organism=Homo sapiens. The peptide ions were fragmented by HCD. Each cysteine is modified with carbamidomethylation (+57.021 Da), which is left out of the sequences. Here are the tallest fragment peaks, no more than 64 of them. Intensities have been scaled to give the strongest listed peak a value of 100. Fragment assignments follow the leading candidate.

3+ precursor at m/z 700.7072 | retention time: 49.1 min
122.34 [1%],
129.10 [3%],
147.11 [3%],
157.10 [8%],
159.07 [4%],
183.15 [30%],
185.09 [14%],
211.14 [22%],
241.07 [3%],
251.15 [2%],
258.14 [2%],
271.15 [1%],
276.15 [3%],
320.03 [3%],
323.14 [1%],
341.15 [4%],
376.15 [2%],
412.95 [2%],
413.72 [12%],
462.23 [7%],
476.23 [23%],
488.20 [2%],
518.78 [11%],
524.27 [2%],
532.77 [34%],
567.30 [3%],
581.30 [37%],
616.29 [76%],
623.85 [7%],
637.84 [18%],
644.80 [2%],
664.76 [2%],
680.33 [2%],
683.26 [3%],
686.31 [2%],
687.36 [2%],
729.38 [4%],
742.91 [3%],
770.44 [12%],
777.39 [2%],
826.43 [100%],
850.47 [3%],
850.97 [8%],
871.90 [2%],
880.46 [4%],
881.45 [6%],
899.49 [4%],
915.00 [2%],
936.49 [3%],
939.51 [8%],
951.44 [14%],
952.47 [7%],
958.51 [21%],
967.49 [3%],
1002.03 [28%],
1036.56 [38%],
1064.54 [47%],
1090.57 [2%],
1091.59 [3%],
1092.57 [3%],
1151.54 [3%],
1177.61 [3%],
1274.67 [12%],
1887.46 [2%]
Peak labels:
* 129.10 = y1-18
* 147.11 = y1
* 157.10 = a2
* 183.15 = LP-28 internal
* 185.09 = b2
* 211.14 = LP internal
* 258.14 = y2-18
* 276.15 = y2
* 341.15 = PGGE internal
* 413.72 = y8(2+)
* 462.23 = y4
* 476.23 = b9(2+)
* 518.78 = y10(2+)
* 524.27 = b10-17(2+)
* 532.77 = b10(2+)
* 581.30 = b11(2+)
* 616.29 = y6
* 637.84 = b12(2+)
* 686.31 = b6
* 729.38 = y7
* 742.91 = b14(2+)
* 826.43 = y8
* 850.47 = y16(2+)
* 915.00 = y17(2+)
* 939.51 = y9
* 951.44 = b9
* 958.51 = y18(2+)
* 1002.03 = y19(2+)
* 1036.56 = y10
* 1064.54 = b10
* 1274.67 = b12
Proposed sequence: PSSEERPPALPLPLPGGEEK 0.99
Formula: C93H150N24O31
Error: +4.7 ppm
Bond coverage: 14 of 19
Neutral mass: 2099.100 Da